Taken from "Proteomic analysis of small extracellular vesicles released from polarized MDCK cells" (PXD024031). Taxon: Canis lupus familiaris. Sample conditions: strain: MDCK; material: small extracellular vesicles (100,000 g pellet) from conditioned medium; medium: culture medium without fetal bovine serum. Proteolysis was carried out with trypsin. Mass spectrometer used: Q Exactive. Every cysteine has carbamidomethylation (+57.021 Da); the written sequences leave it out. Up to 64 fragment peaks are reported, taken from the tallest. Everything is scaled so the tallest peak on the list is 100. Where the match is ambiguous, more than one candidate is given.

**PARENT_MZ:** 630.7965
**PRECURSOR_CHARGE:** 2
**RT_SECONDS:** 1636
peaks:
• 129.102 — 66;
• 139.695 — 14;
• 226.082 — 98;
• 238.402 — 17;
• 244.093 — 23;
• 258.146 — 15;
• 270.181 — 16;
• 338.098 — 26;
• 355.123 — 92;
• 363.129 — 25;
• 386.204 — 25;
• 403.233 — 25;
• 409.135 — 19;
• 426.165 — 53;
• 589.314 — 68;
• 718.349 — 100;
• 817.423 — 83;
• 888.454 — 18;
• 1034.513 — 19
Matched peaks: 403.23 = y3 +QQK, 589.31 = y4 +W, 718.35 = y5 +E, 817.42 = y6 +V, 888.45 = y7 +A, 244.09 = b2 +EN, 129.10 = y1-H2O, 258.15 = y2-NH3, 386.20 = y3-NH3, 226.08 = b2-H2O, 355.12 = b3-H2O, 426.17 = b4-H2O
ID: ENEAVEWQQK
Estimated probability: 99%
Modified residues: none | Formula: C54H81N15O20 | Error: +0.2 ppm | Cleavages seen: 6 of 9 | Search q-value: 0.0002 | Protein: Moesin (MSN, A0A8C0NFX2) | Position in protein: 455-464 | Precursor neutral mass: 1259.578 Da | Stretches of unproven order: E1-N2, Q8-K10